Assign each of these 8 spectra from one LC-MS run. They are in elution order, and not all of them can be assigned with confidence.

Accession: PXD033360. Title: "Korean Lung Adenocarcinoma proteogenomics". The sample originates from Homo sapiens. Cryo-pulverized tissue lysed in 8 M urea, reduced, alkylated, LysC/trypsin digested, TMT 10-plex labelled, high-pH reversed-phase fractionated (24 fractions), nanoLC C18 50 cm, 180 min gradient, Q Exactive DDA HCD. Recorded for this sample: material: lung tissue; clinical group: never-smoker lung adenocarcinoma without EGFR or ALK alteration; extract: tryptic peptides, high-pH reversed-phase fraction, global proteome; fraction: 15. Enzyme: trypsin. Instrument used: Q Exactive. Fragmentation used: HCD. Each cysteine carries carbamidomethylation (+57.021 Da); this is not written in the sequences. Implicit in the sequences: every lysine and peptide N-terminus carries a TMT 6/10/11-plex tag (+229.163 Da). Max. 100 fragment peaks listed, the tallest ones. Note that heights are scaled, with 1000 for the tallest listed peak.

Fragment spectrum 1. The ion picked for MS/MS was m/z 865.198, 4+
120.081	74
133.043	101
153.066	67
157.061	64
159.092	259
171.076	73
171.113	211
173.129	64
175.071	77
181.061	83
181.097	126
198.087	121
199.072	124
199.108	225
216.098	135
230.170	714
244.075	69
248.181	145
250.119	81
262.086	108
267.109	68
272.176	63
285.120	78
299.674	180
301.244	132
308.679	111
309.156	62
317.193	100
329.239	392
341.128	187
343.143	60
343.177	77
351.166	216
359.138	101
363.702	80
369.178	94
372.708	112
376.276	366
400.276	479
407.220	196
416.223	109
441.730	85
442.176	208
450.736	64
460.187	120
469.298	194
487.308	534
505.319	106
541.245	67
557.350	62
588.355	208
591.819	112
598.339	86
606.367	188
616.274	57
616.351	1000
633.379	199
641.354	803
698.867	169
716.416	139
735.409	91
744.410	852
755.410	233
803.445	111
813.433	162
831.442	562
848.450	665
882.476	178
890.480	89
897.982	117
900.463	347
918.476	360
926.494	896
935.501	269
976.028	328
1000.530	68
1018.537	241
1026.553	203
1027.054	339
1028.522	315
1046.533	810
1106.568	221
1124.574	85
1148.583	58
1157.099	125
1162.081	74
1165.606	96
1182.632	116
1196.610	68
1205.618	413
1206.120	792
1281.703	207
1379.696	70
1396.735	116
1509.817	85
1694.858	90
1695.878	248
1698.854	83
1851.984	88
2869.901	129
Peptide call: VASEQSSQPTCTVGVWIDVGSRFETEK picked at isotope +2
Confidence: 99%
Mods: only the fixed ones
Monoisotopic mass: 3454.7444 Da
Bond coverage: 24 of 26
Fragment assignments: y1 at 376.28 | y2 at 505.32 | y3 at 606.37 | y4 at 735.41 | y5 at 882.48 | y8 at 1182.63 | y8^2 at 591.82 | y9 at 1281.70 | y9^2 at 641.35 | y10 at 1396.74 | y10^2 at 698.87 | y11 at 1509.82 | y11^2 at 755.41 | y12 at 1695.88 | y12^2 at 848.45 | y13^2 at 897.98 | y14 at 1851.98 | y14^2 at 926.49 | y15^2 at 976.03 | y16^2 at 1026.55 | y17^2 at 1106.57 | y18^2 at 1157.10 | y19^2 at 1205.62 | b1 at 329.24 | b2 at 400.28 | b3 at 487.31 | b4 at 616.35 | b5 at 744.41 | b6 at 831.44 | b7 at 918.48 | b8 at 1046.53 | y3-H2O at 588.36 | y8-NH3 at 1165.61 | y10-NH3 at 1379.70 | y18-NH3^2 at 1148.58 | y19-H2O^2 at 1196.61 | b3-H2O at 469.30 | b4-H2O at 598.34 | b6-H2O at 813.43 | b7-H2O at 900.46 | b8-H2O at 1028.52 | a1 at 301.24 | a5 at 716.42 | a6 at 803.45 | a7 at 890.48 | a8 at 1018.54 | SS-H2O internal at 157.06 | PT-CO internal at 171.11 | SS internal at 175.07 | PT-H2O internal at 181.10 | QS-H2O internal at 198.09 | PT internal at 199.11 | QS internal at 216.10 | TC-H2O internal at 244.08 | TC internal at 262.09 | PTC-H2O internal at 341.13 | GVW internal at 343.18 | PTC internal at 359.14 | PTCT internal at 460.19 | PTCTVG internal at 616.27 | immonium F at 120.08 | immonium C(cam) at 133.04 | immonium W at 159.09 | whole tag at 230.17 | y16^2 13C at 1027.05 | y19^2 13C at 1206.12

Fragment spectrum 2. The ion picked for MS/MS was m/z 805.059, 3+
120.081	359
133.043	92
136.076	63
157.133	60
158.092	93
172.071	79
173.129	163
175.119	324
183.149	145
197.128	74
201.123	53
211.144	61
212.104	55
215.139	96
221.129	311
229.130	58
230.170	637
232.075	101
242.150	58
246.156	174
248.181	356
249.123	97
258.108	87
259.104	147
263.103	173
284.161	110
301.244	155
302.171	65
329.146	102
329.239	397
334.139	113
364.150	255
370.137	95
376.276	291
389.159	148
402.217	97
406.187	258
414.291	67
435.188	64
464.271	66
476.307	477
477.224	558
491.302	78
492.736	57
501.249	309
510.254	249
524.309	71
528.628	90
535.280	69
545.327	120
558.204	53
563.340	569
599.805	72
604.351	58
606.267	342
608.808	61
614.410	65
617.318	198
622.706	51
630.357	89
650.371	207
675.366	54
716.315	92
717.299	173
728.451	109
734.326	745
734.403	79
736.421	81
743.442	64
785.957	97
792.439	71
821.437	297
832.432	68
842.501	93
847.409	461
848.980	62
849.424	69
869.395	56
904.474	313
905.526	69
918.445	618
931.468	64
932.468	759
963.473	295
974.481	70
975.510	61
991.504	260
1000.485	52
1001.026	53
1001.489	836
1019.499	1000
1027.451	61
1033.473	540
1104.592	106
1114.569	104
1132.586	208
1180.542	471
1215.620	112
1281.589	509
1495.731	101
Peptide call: VFSSNGQ[-17.0265]SITFDAIQEACAR
Confidence: 75%
Fragment assignments: y1 at 175.12 | y2 at 246.16 | y3 at 406.19 | y4 at 477.22 | y5 at 606.27 | y6 at 734.33 | y7 at 847.41 | y8 at 918.45 | y9 at 1033.47 | y10 at 1180.54 | y11 at 1281.59 | b1 at 329.24 | b2 at 476.31 | b3 at 563.34 | b4 at 650.37 | b6 at 821.44 | b7 at 932.47 | b8 at 1019.50 | b9 at 1132.59 | b12 at 1495.73 | y1-NH3 at 158.09 | y2-NH3 at 229.13 | y3-NH3 at 389.16 | y6-H2O at 716.32 | y6-NH3 at 717.30 | b3-H2O at 545.33 | b8-H2O at 1001.49 | b9-H2O at 1114.57 | b10-H2O at 1215.62 | a1 at 301.24 | a7 at 904.47 | a8 at 991.50 | a9 at 1104.59 | NG internal at 172.07 | SI-CO internal at 173.13 | IT-H2O internal at 197.13 | SI internal at 201.12 | IT internal at 215.14 | TF-CO internal at 221.13 | AC internal at 232.08 | IQ internal at 242.15 | TF internal at 249.12 | QE internal at 258.11 | SNG internal at 259.10 | FD internal at 263.10 | SIT-H2O internal at 284.16 | SIT internal at 302.17 | QEA internal at 329.15 | FDA internal at 334.14 | TFD internal at 364.15 | SNGQ[-17.0265] internal at 370.14 | TFDA internal at 435.19 | immonium F at 120.08 | immonium C(cam) at 133.04 | whole tag at 230.17

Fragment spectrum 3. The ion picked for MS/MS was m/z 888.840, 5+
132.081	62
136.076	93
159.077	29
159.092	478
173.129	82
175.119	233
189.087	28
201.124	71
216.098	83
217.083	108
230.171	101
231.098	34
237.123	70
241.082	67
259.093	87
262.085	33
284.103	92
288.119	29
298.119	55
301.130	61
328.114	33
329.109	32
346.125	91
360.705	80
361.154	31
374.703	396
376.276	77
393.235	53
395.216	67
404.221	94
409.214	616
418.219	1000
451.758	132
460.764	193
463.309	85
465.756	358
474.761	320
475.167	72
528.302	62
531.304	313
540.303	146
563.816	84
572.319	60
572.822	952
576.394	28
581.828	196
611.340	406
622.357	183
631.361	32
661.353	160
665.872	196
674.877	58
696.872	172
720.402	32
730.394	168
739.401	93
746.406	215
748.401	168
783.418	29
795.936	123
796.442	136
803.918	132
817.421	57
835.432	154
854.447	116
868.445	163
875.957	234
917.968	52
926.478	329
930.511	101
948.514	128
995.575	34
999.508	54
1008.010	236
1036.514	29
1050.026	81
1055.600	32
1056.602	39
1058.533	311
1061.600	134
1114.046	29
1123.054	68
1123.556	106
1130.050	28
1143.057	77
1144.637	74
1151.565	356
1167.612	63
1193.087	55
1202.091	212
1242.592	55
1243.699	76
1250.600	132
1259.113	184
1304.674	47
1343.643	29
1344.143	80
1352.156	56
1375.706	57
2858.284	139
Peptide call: YFAHSILTVSEEEWNTGETYTCVVAHEALPNRVTER picked at isotope +2
Confidence: 99%
Mods: only the fixed ones
Monoisotopic mass: 4437.1539 Da
Bond coverage: 27 of 35
Fragment assignments: y1 at 175.12 | y9 at 1055.60 | y9^2 at 528.30 | y11^2 at 661.35 | y12^2 at 696.87 | y13^2 at 746.41 | y14^2 at 795.94 | y15^2 at 875.96 | y16^2 at 926.48 | y17^2 at 1008.01 | y18^2 at 1058.53 | y19^2 at 1123.05 | y20^2 at 1151.57 | y21^2 at 1202.09 | y22^2 at 1259.11 | y23^2 at 1352.16 | b1 at 393.24 | b2 at 540.30 | b3 at 611.34 | b4 at 748.40 | b4^2 at 374.70 | b5 at 835.43 | b5^2 at 418.22 | b6 at 948.51 | b6^2 at 474.76 | b7 at 1061.60 | b7^2 at 531.30 | b8^2 at 581.83 | b9^2 at 631.36 | b10^2 at 674.88 | b11^2 at 739.40 | b12^2 at 803.92 | b13^2 at 868.45 | y7-NH3 at 854.45 | y10-NH3 at 1167.61 | y11-NH3 at 1304.67 | y12-NH3 at 1375.71 | y16-NH3^2 at 917.97 | y18-NH3^2 at 1050.03 | y19-H2O^2 at 1114.05 | y20-NH3^2 at 1143.06 | y21-H2O^2 at 1193.09 | y22-NH3^2 at 1250.60 | y23-NH3^2 at 1343.64 | b4-H2O at 730.39 | b5-H2O at 817.42 | b5-H2O^2 at 409.21 | b6-H2O at 930.51 | b6-H2O^2 at 465.76 | b8-H2O at 1144.64 | b8-H2O^2 at 572.82 | b9-H2O at 1243.70 | b9-H2O^2 at 622.36 | b10-H2O^2 at 665.87 | a4 at 720.40 | TG internal at 159.08 | SI-CO internal at 173.13 | SE-CO internal at 189.09 | SI internal at 201.12 | NT internal at 216.10 | SE internal at 217.08 | ET internal at 231.10 | EE-H2O internal at 241.08 | EE internal at 259.09 | TC internal at 262.09 | TGE internal at 288.12 | WN internal at 301.13 | SEE-H2O internal at 328.11 | SEE internal at 346.13 | TCV internal at 361.15 | SEEE internal at 475.17 | immonium Y at 136.08 | immonium W at 159.09 | whole tag at 230.17 | y14^2 13C at 796.44 | y9 13C at 1056.60 | y19^2 13C at 1123.56 | y23-NH3^2 13C at 1344.14

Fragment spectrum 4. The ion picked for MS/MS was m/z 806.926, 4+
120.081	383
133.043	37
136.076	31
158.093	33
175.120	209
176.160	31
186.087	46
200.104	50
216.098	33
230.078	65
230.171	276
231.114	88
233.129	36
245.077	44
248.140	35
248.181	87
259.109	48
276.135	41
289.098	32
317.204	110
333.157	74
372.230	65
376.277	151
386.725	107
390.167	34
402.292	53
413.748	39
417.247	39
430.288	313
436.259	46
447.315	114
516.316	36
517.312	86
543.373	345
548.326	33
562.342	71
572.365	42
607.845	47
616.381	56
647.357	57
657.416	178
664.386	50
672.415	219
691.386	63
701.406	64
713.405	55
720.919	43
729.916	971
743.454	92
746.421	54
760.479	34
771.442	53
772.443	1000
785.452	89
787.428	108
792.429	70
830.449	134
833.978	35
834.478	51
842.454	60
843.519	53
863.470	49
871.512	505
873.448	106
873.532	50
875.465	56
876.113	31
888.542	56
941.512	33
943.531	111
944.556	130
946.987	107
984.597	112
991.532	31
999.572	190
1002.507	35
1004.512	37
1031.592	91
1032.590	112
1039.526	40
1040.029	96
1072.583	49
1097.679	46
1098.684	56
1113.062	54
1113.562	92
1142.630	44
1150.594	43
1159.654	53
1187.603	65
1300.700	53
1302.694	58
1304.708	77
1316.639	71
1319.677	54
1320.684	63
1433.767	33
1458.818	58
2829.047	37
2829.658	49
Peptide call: SLLNDVQFGQFGDDPKEEVMVLER picked at isotope +1
Confidence: 99%
Mods: only the fixed ones
Monoisotopic mass: 3222.6637 Da
Bond coverage: 19 of 23
Fragment assignments: y1 at 175.12 | y3 at 417.25 | y4 at 516.32 | y5 at 647.36 | y6 at 746.42 | y7 at 875.47 | y8 at 1004.51 | y10 at 1458.82 | y10^2 at 729.92 | y11^2 at 787.43 | y13^2 at 873.45 | y14^2 at 946.99 | y16^2 at 1039.53 | y17^2 at 1113.06 | b1 at 317.20 | b2 at 430.29 | b3 at 543.37 | b4 at 657.42 | b5 at 772.44 | b6 at 871.51 | b7 at 999.57 | y1-NH3 at 158.09 | y15-NH3^2 at 1002.51 | a2 at 402.29 | a6 at 843.52 | GQ internal at 186.09 | ND internal at 230.08 | QF-CO internal at 248.14 | QF internal at 276.14 | QFG internal at 333.16 | PKEE internal at 713.41 | immonium F at 120.08 | whole tag at 230.17 | y16^2 13C at 1040.03 | y17^2 13C at 1113.56

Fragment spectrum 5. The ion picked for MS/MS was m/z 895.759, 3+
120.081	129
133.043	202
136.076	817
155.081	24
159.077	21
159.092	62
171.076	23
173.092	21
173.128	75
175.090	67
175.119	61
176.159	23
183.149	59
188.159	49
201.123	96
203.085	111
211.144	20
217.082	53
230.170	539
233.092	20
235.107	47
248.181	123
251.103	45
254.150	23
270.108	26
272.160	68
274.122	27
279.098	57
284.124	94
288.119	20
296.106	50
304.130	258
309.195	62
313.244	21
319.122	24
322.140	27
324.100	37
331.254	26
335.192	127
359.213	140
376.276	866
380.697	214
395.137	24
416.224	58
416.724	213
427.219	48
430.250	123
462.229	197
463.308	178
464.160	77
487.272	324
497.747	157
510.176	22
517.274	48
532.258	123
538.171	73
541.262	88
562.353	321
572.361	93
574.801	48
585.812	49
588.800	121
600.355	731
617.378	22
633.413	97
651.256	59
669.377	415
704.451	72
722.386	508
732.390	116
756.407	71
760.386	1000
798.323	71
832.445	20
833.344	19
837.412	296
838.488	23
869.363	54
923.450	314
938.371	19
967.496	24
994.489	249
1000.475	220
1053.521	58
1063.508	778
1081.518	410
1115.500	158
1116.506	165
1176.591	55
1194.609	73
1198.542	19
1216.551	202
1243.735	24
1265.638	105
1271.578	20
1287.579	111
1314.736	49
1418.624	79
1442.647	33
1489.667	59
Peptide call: EAGICYASIAMATDYDCWK picked at isotope +2
Confidence: 99%
Mods: only the fixed ones
Monoisotopic mass: 2682.2534 Da
Bond coverage: 18 of 18
Fragment assignments: y1 at 376.28 | y2 at 562.35 | y3 at 722.39 | y4 at 837.41 | y5 at 1000.48 | y6 at 1115.50 | y7 at 1216.55 | y8 at 1287.58 | y9 at 1418.62 | y10 at 1489.67 | b1 at 359.21 | b2 at 430.25 | b3 at 487.27 | b4 at 600.36 | b5 at 760.39 | b6 at 923.45 | b7 at 994.49 | b8 at 1081.52 | b9 at 1194.61 | b10 at 1265.64 | y7-H2O at 1198.54 | b8-H2O at 1063.51 | b9-H2O at 1176.59 | a4 at 572.36 | a5 at 732.39 | a8 at 1053.52 | AT-H2O internal at 155.08 | AS internal at 159.08 | AT internal at 173.09 | SI-CO internal at 173.13 | AM-CO internal at 175.09 | SI internal at 201.12 | AM internal at 203.09 | TD internal at 217.08 | YA internal at 235.11 | DY-CO internal at 251.10 | ASI-H2O internal at 254.15 | ATD-H2O internal at 270.11 | ASI internal at 272.16 | IC internal at 274.12 | DY internal at 279.10 | ATD internal at 288.12 | CY-CO internal at 296.11 | YAS-H2O internal at 304.13 | YAS internal at 322.14 | CY internal at 324.10 | CYA internal at 395.14 | immonium C(cam) at 133.04 | immonium Y at 136.08 | immonium W at 159.09 | whole tag at 230.17 | y6 13C at 1116.51

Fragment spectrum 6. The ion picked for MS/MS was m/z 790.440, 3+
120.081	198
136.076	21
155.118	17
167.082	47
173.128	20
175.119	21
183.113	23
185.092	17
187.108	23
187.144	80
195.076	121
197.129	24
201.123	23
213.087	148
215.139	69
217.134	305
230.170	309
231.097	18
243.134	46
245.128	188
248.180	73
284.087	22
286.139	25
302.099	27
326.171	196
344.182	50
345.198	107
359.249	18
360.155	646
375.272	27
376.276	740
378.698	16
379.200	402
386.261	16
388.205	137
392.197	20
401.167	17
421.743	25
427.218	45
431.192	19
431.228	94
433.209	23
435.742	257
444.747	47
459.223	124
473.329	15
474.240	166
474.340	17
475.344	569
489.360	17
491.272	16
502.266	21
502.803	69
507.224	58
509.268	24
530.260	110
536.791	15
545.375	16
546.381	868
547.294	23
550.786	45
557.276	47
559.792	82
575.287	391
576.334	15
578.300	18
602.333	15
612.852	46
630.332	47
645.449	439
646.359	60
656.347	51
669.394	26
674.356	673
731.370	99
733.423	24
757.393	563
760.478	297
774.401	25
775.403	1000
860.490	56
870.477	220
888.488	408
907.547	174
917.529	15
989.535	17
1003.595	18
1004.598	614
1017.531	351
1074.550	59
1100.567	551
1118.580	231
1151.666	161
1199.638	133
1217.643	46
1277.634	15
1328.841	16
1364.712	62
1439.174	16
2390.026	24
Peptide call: DETVTIETVFPFDVAVK picked at isotope +1
Confidence: 99%
Mods: only the fixed ones
Monoisotopic mass: 2367.2979 Da
Bond coverage: 16 of 16
Fragment assignments: y1 at 376.28 | y2 at 475.34 | y3 at 546.38 | y4 at 645.45 | y5 at 760.48 | y6 at 907.55 | y7 at 1004.60 | y7^2 at 502.80 | y8 at 1151.67 | y8^2 at 576.33 | b1 at 345.20 | b2 at 474.24 | b3 at 575.29 | b4 at 674.36 | b5 at 775.40 | b6 at 888.49 | b7 at 1017.53 | b8 at 1118.58 | b9 at 1217.64 | b10 at 1364.71 | y1-NH3 at 359.25 | b3-H2O at 557.28 | b4-H2O at 656.35 | b5-H2O at 757.39 | b6-H2O at 870.48 | b8-H2O at 1100.57 | b9-H2O at 1199.64 | a3 at 547.29 | a4 at 646.36 | a6 at 860.49 | a7 at 989.54 | TV-CO internal at 173.13 | TV-H2O internal at 183.11 | TI-CO internal at 187.14 | TI-H2O internal at 197.13 | TV internal at 201.12 | ET-H2O internal at 213.09 | TI internal at 215.14 | FP-CO internal at 217.13 | ET internal at 231.10 | IE internal at 243.13 | FP internal at 245.13 | DVA internal at 286.14 | TIE-H2O internal at 326.17 | TIE internal at 344.18 | PFD internal at 360.16 | FPF internal at 392.20 | FDVA internal at 433.21 | PFDV internal at 459.22 | FPFD internal at 507.22 | PFDVA internal at 530.26 | immonium F at 120.08 | whole tag at 230.17

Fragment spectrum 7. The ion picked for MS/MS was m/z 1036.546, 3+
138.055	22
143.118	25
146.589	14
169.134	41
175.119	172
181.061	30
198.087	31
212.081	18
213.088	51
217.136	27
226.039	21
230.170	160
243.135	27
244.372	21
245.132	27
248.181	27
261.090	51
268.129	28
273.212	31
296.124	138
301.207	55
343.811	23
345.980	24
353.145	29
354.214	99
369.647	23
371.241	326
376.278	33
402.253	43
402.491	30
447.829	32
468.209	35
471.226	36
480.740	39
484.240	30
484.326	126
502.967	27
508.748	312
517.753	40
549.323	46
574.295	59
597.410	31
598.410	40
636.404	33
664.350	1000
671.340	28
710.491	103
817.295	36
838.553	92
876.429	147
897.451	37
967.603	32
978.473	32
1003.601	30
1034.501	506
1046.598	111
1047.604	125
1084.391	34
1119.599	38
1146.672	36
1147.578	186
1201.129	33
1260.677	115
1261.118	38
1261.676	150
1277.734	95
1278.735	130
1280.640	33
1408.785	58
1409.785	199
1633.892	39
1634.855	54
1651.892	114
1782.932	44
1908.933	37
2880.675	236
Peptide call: ATFDPDTGLLMEIMNM[+15.9949]NQQLLLPVR picked at isotope +2
Confidence: 40%
Close rivals: ATFDPDTGLLMEIM[+15.9949]NMNQQLLLPVR picked at isotope +2 (prob. 35%); ATFDPDTGLLM[+15.9949]EIMNMNQQLLLPVR picked at isotope +2 (prob. 10%)
Fragment assignments (first sequence): y1 at 175.12 | y3 at 371.24 | y4 at 484.33 | y5 at 597.41 | y6 at 710.49 | y7 at 838.55 | b1 at 301.21 | b2 at 402.25 | b3 at 549.32 | b4 at 664.35 | b6 at 876.43 | b8 at 1034.50 | b9 at 1147.58 | b10 at 1260.68 | y3-NH3 at 354.21 | y11-CH4SO at 1277.73 | a1 at 273.21 | DP internal at 213.09 | LM-CO internal at 217.14 | EI internal at 243.14 | LM internal at 245.13 | ME internal at 261.09 | PDTGL internal at 484.24 | whole tag at 230.17 | y5 13C at 598.41 | b10 13C at 1261.68 | y11-CH4SO 13C at 1278.74

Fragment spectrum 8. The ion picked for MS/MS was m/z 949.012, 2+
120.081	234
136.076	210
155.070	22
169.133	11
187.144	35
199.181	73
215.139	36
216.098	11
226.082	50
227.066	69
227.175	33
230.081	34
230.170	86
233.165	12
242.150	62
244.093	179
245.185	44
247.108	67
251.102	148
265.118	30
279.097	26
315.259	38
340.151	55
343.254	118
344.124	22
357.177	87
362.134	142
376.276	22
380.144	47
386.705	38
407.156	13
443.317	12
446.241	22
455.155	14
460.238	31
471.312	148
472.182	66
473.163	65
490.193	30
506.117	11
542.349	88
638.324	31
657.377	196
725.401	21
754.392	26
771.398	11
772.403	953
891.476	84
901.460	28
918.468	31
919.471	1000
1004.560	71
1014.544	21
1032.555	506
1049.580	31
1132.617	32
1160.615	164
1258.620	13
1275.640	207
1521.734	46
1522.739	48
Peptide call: LQADDFLQDYTLLI
Confidence: 99%
Mods: only the fixed ones
Monoisotopic mass: 1896.0083 Da
Bond coverage: 10 of 13
Fragment assignments: y2 at 245.19 | b1 at 343.25 | b2 at 471.31 | b3 at 542.35 | b4 at 657.38 | b5 at 772.40 | b6 at 919.47 | b7 at 1032.56 | b8 at 1160.62 | b9 at 1275.64 | y2-H2O at 227.18 | b5-H2O at 754.39 | b6-H2O at 901.46 | b7-H2O at 1014.54 | b9-NH3 at 1258.62 | b11-H2O at 1521.73 | a1 at 315.26 | a2 at 443.32 | a6 at 891.48 | a7 at 1004.56 | a8 at 1132.62 | TL-CO internal at 187.14 | TL internal at 215.14 | QD-CO internal at 216.10 | LQ internal at 242.15 | QD internal at 244.09 | YT-H2O internal at 247.11 | DY-CO internal at 251.10 | YT internal at 265.12 | DY internal at 279.10 | LQD internal at 357.18 | DYT-H2O internal at 362.13 | DYT internal at 380.14 | QDY internal at 407.16 | immonium F at 120.08 | immonium Y at 136.08 | whole tag at 230.17 | b11-H2O 13C at 1522.74